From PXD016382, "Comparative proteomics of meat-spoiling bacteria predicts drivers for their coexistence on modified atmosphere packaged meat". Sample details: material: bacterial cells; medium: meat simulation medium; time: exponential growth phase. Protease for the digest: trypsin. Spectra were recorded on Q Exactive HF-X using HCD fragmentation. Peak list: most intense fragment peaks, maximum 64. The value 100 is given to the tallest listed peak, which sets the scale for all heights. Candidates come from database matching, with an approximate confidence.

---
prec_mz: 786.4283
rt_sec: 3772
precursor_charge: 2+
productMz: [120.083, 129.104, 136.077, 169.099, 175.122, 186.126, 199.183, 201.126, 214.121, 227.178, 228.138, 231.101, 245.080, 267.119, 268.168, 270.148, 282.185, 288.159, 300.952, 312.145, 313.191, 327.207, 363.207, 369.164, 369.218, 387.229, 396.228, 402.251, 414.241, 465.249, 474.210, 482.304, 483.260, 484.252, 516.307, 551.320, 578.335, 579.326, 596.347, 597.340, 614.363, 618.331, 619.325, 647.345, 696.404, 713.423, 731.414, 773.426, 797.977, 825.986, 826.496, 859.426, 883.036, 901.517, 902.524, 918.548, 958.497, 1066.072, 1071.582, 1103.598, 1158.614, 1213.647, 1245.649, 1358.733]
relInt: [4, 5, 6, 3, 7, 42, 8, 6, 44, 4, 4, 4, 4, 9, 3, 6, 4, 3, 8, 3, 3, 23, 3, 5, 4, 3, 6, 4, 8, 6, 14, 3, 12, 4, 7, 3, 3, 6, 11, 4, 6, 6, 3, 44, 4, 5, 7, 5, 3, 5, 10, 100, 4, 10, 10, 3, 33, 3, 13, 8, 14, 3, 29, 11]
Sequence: NVLSSLVPDMPIMR
Assignment confidence: confident
Lower-ranked matches: none
PTMs: none; Precursor error: +13.3 ppm; Matched intensity: 68%; Bonds covered: 9 of 13; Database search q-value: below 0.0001; Precursor neutral mass: 1570.842 Da
Peak assignments: y1 (175.122), a2 (186.126), internal-LS (201.126), b2 (214.121), internal-LSS-H2O (270.148), internal-LSS (288.159), b3 (327.207), internal-VLSS (387.229), b4-H2O (396.228), b4 (414.241), b5-H2O (483.260), y4 (516.307), b6-H2O (596.347), b6 (614.363), y5 (647.345), b7-NH3 (696.404), b7 (713.423), y7 (859.426), y8 (958.497), y9 (1071.582), y10 (1158.614), y11 (1245.649), y12 (1358.733)